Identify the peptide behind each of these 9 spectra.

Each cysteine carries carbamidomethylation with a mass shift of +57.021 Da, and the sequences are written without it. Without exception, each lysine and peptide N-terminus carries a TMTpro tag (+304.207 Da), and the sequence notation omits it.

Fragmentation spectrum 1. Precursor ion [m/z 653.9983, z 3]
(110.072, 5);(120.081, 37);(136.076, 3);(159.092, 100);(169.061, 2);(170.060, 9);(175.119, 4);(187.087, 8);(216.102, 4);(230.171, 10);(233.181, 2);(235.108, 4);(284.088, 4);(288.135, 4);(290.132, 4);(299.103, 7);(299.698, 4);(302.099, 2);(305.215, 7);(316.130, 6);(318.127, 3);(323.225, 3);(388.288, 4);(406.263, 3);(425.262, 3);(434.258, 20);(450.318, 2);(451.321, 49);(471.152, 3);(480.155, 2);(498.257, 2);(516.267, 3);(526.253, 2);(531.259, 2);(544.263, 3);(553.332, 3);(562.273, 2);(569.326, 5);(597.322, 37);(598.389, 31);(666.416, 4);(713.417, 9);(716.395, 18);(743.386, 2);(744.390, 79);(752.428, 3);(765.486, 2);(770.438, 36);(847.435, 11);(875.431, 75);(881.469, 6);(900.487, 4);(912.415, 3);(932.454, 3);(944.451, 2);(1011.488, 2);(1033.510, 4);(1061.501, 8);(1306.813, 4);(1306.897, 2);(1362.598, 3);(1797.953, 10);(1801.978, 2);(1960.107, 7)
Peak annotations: 120.081 immonium F | 136.076 immonium Y | 159.092 immonium W | 284.088 int. EGD-18 | 288.135 int. WE-28 | 290.132 int. MW-28 | 299.698 y2^2+ | 302.099 int. EGD | 305.215 whole tag | 316.130 int. WE | 318.127 int. MW | 406.263 a1 | 434.258 b1 | 451.321 y1 | 569.326 a2 | 597.322 b2 | 598.389 y2 | 713.417 y3 | 716.395 a3 | 744.390 b3 | 752.428 y4-18 | 770.438 y4 | 847.435 a4 | 875.431 b4 | 881.469 y5-18 | 1033.510 a5 | 1061.501 b5 | 1362.598 b8
Peptide call: EYFMWEGDFK
Probability correct: 99%
PTMs: only the fixed ones
Monoisotopic mass: 1958.9734 Da
Mass error: -0.2 ppm
Matched intensity: 81%
Source protein: Elongation factor 1-gamma isoform X1 (EEF1G, A0A9F2R988)

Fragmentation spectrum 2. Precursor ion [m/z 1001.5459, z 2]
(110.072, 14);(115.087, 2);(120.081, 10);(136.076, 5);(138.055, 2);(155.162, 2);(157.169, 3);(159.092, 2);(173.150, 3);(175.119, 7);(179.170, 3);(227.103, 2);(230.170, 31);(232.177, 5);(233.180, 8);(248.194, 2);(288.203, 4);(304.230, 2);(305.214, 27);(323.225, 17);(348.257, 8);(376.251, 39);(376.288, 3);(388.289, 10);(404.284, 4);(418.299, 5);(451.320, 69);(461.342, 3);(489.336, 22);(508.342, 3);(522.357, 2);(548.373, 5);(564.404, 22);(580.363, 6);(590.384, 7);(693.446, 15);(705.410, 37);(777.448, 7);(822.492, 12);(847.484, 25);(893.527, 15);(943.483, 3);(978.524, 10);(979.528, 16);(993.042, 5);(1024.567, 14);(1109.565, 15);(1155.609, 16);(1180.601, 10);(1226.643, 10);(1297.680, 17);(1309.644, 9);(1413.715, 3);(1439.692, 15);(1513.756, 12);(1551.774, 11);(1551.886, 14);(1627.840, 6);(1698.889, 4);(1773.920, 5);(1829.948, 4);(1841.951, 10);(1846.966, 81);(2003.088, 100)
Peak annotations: 305.214 whole tag | 348.257 a1 | 376.251 b1 | 451.320 y1 | 461.342 a2 | 489.336 b2 | 564.404 y2 | 590.384 b3 | 693.446 y3 | 705.410 b4 | 822.492 y4 | 847.484 b6 | 893.527 y5 | 978.524 b7 | 993.042 p-17^2+ | 1024.567 y6 | 1109.565 b8 | 1155.609 y7 | 1180.601 b9 | 1226.643 y8 | 1297.680 y9 | 1309.644 b10 | 1513.756 y11 | 1551.774 b12
Peptide call: AITDAAMMAEELK
Probability correct: 99%
PTMs: only the fixed ones
Monoisotopic mass: 2001.0772 Da
Mass error: +0.0 ppm
Matched intensity: 50%

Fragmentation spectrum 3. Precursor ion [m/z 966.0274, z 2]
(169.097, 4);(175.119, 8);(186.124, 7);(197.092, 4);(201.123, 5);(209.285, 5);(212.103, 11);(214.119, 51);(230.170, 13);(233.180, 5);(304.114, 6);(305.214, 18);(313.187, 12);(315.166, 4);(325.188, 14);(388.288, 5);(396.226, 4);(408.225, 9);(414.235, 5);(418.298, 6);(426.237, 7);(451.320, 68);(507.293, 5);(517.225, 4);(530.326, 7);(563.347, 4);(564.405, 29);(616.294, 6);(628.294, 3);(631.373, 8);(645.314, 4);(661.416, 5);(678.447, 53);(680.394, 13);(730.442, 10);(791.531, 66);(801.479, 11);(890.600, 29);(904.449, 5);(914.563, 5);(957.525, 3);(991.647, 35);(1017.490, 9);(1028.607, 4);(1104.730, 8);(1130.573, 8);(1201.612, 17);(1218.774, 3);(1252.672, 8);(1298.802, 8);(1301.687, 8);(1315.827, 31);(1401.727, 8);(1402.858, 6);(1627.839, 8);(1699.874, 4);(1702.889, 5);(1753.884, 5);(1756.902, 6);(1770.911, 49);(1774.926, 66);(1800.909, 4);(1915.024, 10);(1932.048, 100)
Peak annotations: 175.119 y1 | 305.214 whole tag | 530.326 b2 | 631.373 b3 | 645.314 y5-17 | 730.442 b4 | 801.479 b5 | 914.563 b6 | 1017.490 y9 | 1028.607 b7 | 1130.573 y10 | 1201.612 y11 | 1401.727 y13
Peptide call: PQTVALNGPSPWGFR
Probability correct: 90%
PTMs: only the fixed ones
Monoisotopic mass: 1930.0386 Da
Mass error: +0.9 ppm
Matched intensity: 12%
Source protein: PDZ and LIM domain protein 4 (PDLIM4, A0A9F2R0F8)

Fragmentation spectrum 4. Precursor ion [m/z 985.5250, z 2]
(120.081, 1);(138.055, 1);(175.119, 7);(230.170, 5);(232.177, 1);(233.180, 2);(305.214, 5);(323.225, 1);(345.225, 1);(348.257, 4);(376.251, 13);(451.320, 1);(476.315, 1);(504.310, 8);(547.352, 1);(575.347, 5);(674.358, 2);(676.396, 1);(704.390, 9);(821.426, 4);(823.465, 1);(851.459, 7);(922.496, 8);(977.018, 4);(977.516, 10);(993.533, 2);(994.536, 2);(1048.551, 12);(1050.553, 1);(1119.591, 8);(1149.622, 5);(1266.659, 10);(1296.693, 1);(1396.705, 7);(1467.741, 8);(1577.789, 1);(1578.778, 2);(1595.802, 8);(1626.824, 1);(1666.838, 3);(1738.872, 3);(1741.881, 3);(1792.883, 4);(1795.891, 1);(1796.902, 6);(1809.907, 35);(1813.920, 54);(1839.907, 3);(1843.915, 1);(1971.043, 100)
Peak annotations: 120.081 immonium F | 175.119 y1 | 305.214 whole tag | 345.225 y3 | 348.257 a1 | 376.251 b1 | 476.315 a2 | 504.310 b2 | 547.352 a3 | 575.347 b3 | 674.358 y6 | 676.396 a4 | 704.390 b4 | 821.426 y7 | 823.465 a5 | 851.459 b5 | 922.496 b6 | 977.018 p-17^2+ | 977.516 y9 | 993.533 b7 | 994.536 b7 M+1 | 1048.551 y10 | 1050.553 b8 | 1119.591 y11 | 1149.622 b9 | 1266.659 y12 | 1296.693 b10
Peptide call: AQAEFAAGVFSNQAVR
Probability correct: 99%
PTMs: only the fixed ones
Monoisotopic mass: 1969.0342 Da
Mass error: +0.6 ppm
Matched intensity: 34%
Source protein: Secretory carrier-associated membrane protein (SCAMP3, A0A9F5ISC1)

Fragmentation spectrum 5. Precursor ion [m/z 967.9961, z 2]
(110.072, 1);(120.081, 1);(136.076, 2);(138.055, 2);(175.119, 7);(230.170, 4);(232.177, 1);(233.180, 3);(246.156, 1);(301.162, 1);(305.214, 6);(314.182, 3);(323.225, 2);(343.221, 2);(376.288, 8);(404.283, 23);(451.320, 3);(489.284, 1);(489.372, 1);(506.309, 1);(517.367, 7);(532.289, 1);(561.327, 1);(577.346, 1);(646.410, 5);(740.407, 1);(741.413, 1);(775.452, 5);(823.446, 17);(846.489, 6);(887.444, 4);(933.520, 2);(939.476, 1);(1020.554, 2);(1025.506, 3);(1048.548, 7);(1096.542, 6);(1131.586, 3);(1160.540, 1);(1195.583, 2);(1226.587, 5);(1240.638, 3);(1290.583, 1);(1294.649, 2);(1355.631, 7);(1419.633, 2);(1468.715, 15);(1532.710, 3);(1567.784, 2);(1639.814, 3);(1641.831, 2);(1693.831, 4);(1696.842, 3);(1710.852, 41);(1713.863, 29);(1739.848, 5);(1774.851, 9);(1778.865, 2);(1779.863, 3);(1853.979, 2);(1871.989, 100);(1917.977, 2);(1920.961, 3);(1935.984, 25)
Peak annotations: 120.081 immonium F | 136.076 immonium Y | 175.119 y1 | 246.156 y2 | 305.214 whole tag | 376.288 a1 | 404.283 b1 | 489.284 y4-17 | 489.372 a2 | 506.309 y4 | 517.367 b2 | 577.346 y5 | 646.410 b3 | 740.407 y6 | 775.452 b4 | 823.446 y7-64 | 846.489 b5 | 887.444 y7 | 933.520 b6 | 1020.554 a7 | 1025.506 y9-64 | 1048.548 b7 | 1096.542 y10-64 | 1131.586 b8-64 | 1160.540 y10 | 1195.583 b8 | 1294.649 b9-64
Peptide call: VIEEASDM[Oxidation]YAFIAR
Probability correct: 99%
PTMs: oxidation on M8
Monoisotopic mass: 1933.9780 Da
Mass error: -0.2 ppm
Matched intensity: 30%
Source protein: Prolyl endopeptidase (PREP, A0A9F2NVU7)

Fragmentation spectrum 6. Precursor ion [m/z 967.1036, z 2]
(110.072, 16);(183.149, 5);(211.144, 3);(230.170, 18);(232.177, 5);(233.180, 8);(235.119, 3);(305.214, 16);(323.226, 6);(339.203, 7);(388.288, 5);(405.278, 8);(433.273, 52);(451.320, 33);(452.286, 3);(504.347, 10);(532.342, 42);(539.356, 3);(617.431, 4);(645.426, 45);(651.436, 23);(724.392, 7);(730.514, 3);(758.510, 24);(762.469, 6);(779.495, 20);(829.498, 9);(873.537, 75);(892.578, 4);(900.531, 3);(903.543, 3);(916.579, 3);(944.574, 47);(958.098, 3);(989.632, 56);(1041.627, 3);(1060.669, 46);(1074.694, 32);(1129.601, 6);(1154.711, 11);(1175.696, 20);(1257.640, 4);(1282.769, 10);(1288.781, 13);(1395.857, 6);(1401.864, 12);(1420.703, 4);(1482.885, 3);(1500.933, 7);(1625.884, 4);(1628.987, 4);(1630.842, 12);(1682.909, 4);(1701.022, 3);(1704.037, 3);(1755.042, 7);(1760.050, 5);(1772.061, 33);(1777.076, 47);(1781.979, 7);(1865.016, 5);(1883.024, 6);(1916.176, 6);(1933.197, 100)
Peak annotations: 183.149 int. PI-28 | 211.144 int. PI | 305.214 whole tag | 339.203 int. PIQ | 405.278 a1 | 433.273 b1 | 451.320 y1 | 452.286 int. PIQL | 504.347 a2 | 532.342 b2 | 617.431 a3 | 645.426 b3 | 651.436 y3 | 730.514 a4 | 758.510 b4 | 762.469 y4-17 | 779.495 y4 | 873.537 b5 | 892.578 y5 | 916.579 a6 | 944.574 b6 | 958.098 p-18^2+ | 989.632 y6 | 1041.627 b7 | 1060.669 y7 | 1154.711 b8 | 1175.696 y8 | 1282.769 b9 | 1288.781 y9 | 1395.857 b10 | 1401.864 y10 | 1482.885 b11 | 1500.933 y11 | 1933.197 p
Peptide call: QVLLDAPIQLSK
Probability correct: 99%
PTMs: only the fixed ones
Monoisotopic mass: 1932.1905 Da
Mass error: +1.1 ppm
Matched intensity: 72%
Source protein: ATP-binding cassette sub-family F member 3 (ABCF3, A0A9F2WJM3)

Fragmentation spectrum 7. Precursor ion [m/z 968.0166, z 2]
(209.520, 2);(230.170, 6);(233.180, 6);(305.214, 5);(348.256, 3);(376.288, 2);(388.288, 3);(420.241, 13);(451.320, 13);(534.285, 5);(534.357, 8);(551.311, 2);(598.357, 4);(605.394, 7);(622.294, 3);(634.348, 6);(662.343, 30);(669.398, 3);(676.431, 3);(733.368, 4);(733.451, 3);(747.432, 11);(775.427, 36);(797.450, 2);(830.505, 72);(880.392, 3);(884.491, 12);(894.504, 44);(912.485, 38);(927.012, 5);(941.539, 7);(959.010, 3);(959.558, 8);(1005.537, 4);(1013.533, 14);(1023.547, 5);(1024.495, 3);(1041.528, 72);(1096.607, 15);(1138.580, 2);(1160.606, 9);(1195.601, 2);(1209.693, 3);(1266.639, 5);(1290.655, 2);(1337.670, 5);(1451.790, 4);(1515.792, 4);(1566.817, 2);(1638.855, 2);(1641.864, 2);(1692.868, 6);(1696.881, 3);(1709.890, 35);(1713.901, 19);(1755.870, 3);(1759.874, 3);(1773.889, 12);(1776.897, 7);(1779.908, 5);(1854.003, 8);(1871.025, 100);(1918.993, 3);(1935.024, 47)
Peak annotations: 305.214 whole tag | 420.241 b1 | 451.320 y1 | 534.285 b2 | 534.357 y2-64 | 598.357 y2 | 605.394 y3-64 | 634.348 a3 | 662.343 b3 | 669.398 y3 | 676.431 y4-64 | 733.451 y5-64 | 747.432 a4 | 775.427 b4 | 797.450 y5 | 830.505 y6-64 | 884.491 a5 | 894.504 y6 | 912.485 b5 | 959.010 p-18^2+ | 1005.537 y7-18 | 1013.533 a6 | 1023.547 y7 | 1024.495 b6-17 | 1041.528 b6 | 1096.607 y8-64 | 1138.580 b7 | 1160.606 y8 | 1195.601 b8 | 1209.693 y9-64 | 1266.639 b9 | 1337.670 b10 | 1451.790 y11-64 | 1515.792 y11 | 1935.024 p
Peptide call: DNQIHEPGAAM[Oxidation]K
Probability correct: 99%
PTMs: oxidation on M11
Monoisotopic mass: 1934.0177 Da
Mass error: +0.5 ppm
Matched intensity: 66%
Source protein: Complement C3 (C3, A0A9F2KVZ1)

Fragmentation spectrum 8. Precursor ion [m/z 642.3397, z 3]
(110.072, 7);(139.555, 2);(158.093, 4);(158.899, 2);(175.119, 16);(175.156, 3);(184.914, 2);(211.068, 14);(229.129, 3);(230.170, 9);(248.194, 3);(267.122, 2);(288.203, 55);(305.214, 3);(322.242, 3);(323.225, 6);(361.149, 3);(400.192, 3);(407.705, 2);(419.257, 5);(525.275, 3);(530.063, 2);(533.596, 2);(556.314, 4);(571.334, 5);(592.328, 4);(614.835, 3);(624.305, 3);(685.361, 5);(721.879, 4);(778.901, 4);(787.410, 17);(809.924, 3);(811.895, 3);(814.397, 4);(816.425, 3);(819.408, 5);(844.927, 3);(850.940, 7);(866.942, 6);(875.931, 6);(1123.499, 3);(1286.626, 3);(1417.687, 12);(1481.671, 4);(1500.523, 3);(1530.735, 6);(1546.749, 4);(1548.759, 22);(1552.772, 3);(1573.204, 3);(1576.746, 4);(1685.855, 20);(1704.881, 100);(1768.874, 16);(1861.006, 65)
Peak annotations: 110.072 immonium H | 158.093 y1-17 | 175.119 y1 | 288.203 y2 | 305.214 whole tag | 407.705 b4^2+ | 419.257 b1 | 556.314 b2 | 685.361 b3 | 814.397 b4 | 819.408 b8^2+ | 866.942 b9-18^2+
Peptide call: NHEEEM[Oxidation]KDLR
Probability correct: 99%
PTMs: oxidation on M6
Monoisotopic mass: 1923.9970 Da
Mass error: +0.2 ppm
Matched intensity: 23%
Source protein: Keratin, type I cytoskeletal 10 (KRT10, P13645)

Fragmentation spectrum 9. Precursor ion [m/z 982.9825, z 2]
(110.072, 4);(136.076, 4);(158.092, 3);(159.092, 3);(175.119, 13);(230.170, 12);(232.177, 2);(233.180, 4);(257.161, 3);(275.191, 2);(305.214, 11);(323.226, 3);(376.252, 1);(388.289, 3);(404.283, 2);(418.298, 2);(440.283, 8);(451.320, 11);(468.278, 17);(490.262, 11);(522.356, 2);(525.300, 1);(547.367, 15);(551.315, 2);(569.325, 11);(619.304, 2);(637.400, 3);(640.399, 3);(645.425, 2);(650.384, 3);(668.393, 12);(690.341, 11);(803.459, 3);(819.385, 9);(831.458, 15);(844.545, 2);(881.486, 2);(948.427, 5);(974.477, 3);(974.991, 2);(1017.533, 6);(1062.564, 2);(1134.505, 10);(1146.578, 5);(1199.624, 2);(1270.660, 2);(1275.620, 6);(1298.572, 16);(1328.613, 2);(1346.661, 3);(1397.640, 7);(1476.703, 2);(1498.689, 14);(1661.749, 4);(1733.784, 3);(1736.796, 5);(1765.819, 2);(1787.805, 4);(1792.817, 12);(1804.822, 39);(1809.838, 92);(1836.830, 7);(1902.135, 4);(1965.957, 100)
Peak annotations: 136.076 immonium Y | 158.092 y1-17 | 159.092 immonium W | 175.119 y1 | 257.161 y2-17 | 305.214 whole tag | 440.283 a1 | 468.278 b1 | 490.262 y4 | 551.315 b2-18 | 569.325 b2 | 619.304 y5 | 640.399 a3 | 650.384 b3-18 | 668.393 b3 | 690.341 y6 | 803.459 a4 | 819.385 y7 | 831.458 b4 | 948.427 y8 | 974.477 p-17^2+ | 1017.533 b5 | 1134.505 y9 | 1146.578 b6 | 1275.620 b7 | 1346.661 b8
Peptide call: YTVYWEEAESEVR
Probability correct: 99%
PTMs: only the fixed ones
Monoisotopic mass: 1963.9488 Da
Mass error: +0.8 ppm
Matched intensity: 32%
Source protein: Phospholipase DDHD2 (DDHD2, A0A9F2WEC1)

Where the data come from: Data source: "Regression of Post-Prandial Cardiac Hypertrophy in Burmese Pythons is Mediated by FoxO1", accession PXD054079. The sample was prepared from Python bivittatus. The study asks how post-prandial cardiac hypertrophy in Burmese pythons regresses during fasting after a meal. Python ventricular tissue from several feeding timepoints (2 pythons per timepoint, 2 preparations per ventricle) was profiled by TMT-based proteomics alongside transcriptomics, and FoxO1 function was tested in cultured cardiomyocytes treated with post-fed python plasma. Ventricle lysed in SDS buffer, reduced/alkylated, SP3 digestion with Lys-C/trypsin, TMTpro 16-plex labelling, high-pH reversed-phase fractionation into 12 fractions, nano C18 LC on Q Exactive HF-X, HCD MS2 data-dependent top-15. Digestion enzyme: trypsin. The instrument in this experiment was Q Exactive HF-X. Peaks come from MaxQuant's processed lists, in which most multiply charged fragments are given as 1+.